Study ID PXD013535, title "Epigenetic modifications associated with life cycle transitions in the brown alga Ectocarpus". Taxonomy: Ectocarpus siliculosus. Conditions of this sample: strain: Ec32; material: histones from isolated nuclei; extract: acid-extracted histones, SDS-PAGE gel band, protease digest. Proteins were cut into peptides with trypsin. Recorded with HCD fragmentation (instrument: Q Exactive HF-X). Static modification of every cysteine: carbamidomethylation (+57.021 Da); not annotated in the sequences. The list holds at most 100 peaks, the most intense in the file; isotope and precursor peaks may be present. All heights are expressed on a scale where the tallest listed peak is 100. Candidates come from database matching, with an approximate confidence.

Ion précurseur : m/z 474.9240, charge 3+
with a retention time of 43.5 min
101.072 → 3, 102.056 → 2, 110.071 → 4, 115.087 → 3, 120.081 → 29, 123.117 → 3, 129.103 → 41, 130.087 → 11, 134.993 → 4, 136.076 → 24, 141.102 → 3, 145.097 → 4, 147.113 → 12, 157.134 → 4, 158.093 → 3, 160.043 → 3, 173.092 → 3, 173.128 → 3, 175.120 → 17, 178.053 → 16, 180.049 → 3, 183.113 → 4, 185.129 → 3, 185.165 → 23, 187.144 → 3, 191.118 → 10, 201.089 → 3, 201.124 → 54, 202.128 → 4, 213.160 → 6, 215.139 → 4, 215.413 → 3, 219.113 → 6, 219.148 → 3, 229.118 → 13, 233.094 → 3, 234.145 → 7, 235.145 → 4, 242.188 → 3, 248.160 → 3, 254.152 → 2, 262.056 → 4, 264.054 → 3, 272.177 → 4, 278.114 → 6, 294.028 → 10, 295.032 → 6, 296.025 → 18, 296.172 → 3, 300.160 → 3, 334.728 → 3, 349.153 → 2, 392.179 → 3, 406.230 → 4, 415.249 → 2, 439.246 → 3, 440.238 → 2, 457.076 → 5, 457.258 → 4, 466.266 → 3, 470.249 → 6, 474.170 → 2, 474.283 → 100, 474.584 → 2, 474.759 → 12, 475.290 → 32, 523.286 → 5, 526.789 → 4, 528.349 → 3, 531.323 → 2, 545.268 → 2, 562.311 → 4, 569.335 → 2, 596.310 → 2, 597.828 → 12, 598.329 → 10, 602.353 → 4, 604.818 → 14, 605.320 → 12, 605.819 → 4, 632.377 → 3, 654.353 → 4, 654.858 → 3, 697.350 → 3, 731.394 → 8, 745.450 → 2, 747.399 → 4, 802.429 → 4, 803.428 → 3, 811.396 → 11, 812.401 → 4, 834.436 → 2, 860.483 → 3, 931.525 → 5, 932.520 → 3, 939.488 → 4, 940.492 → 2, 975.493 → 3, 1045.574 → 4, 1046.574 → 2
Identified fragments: y1 +K = 147.113; y2 +T = 248.160; y4 +SA = 406.230; y6 +YQ = 697.350; y7 +N = 811.396; y8 +K = 939.488; y8++ = 470.249; y9++ +L = 526.789; y10++ +A = 562.311; y11++ +A = 597.828; b2 +DL = 229.118; b3 +A = 300.160; y1-H2O = 129.103; y1-NH3 = 130.087; b5-H2O = 466.266; a2 = 201.124; immonium Q = 101.072; immonium Y = 136.076; a2 M+1 = 202.128; y11++ M+1 = 598.329; y7 M+1 = 812.401; y8 M+1 = 940.492
Peptide: DLAALKNYQSATK
Posterior probability: 99%
Elemental formula: C62H103N17O21 | Explained intensity: 31% | Bonds covered: 9 of 12 | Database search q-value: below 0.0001 | Protein match: Uncharacterized protein (Esi_0176_0063, D8LGT3) | Taxon: Ectocarpus siliculosus | Precursor neutral mass: 1421.750 Da